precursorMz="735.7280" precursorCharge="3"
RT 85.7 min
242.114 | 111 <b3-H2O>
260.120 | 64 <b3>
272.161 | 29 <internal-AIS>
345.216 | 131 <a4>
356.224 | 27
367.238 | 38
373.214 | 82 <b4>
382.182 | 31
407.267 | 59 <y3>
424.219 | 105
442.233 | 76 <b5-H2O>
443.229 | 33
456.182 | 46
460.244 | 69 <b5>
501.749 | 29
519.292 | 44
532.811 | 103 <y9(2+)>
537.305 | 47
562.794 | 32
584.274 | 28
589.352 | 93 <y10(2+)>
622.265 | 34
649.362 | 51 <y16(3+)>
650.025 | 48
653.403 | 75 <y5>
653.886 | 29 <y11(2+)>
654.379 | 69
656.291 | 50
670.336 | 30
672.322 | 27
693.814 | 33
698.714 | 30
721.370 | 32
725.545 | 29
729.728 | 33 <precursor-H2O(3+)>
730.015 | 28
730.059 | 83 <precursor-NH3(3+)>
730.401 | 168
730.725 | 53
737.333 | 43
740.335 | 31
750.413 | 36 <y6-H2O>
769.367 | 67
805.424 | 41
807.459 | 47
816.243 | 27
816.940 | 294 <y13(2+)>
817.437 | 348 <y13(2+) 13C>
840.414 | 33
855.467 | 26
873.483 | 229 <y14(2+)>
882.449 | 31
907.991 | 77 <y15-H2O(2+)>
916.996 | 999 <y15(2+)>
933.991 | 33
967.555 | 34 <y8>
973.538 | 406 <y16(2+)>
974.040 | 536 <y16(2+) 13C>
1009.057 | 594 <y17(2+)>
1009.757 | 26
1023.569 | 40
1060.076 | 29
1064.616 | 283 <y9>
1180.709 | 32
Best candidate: STAISLYYELPAKDFVFIK
Confidence in the match: 0.90
Could also be: none
Mods: none
Error: -6.7 ppm
Backbone bonds with an ion: 11 of 18
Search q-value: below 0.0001
Stretches of unproven order: S1-T2, A12-D14, F15-V16, F17-K19

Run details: The sample under study is from Adineta vaga. Sample conditions: material: whole animal soluble protein extract. Digestion protease: trypsin. The peptides were measured on timsTOF Pro.